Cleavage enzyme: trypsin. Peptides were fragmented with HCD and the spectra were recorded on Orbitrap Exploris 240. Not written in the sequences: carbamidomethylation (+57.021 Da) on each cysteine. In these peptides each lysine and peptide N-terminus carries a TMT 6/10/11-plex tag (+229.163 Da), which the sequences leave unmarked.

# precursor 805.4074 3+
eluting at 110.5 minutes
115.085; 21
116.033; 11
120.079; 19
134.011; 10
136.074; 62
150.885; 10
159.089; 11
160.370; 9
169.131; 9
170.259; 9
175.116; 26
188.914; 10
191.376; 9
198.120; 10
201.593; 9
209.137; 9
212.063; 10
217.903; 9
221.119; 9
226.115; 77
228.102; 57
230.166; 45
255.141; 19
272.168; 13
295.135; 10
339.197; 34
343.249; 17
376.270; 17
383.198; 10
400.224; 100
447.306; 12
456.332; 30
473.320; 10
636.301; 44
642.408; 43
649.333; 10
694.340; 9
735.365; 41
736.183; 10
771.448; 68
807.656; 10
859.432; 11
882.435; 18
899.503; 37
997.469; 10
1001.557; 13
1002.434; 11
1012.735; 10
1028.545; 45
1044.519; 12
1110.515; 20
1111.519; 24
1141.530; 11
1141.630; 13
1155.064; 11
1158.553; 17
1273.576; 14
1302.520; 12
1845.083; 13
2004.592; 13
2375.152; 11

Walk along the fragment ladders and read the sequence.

Precursor m/z = 805.4074, charge = 3+, neutral mass = 2413.200 Da.

We read the y series from the C-terminus, starting from water plus a proton (19.018):
y1 175.116: +156.098 = R
y2 272.168: +97.052 = P
y? 636.301: +364.133 = a gap, left open
y? 735.365: +99.064 = V
y? 882.435: +147.070 = F
y? 1110.515: +228.080 = possibly M + P, or N + N
y? 1273.576: +163.061 = Y
From the last y ion to the whole peptide (MH+): 1140.63 = a gap, left open

b ions read from the N-terminal end; the starting point is a proton (1.007):
b1 343.249: +342.242 = L/I with the terminal +229.16
b2 456.332: +113.083 = L/I
b3 642.408: +186.076 = W
b4 771.448: +129.040 = E
b5 899.503: +128.055 = Q
b6 1028.545: +129.042 = E
b7 1141.630: +113.085 = L/I

These steps get as far as LLWEQELY(228.080 Da)FV(364.133 Da)PR, leaving the gaps open. Read L as L or I.

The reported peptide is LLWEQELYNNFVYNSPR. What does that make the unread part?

- NN: calculated 228.086, observed 228.080
- YNS: calculated 364.138, observed 364.133
Calculated mass 2413.227 Da; observed 2413.200 Da.

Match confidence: secure, 99%
Fragment matches: [(120.079, "F immonium"), (136.074, "Y immonium"), (159.089, "W immonium"), (175.116, "y1"), (230.166, "cleaved tag"), (255.141, "y2-NH3"), (272.168, "y2"), (343.249, "b1"), (456.332, "b2"), (636.301, "y5"), (642.408, "b3"), (735.365, "y6"), (771.448, "b4"), (882.435, "y7"), (899.503, "b5"), (1028.545, "b6"), (1110.515, "y9"), (1111.519, "y9 13C"), (1141.630, "b7"), (1273.576, "y10")]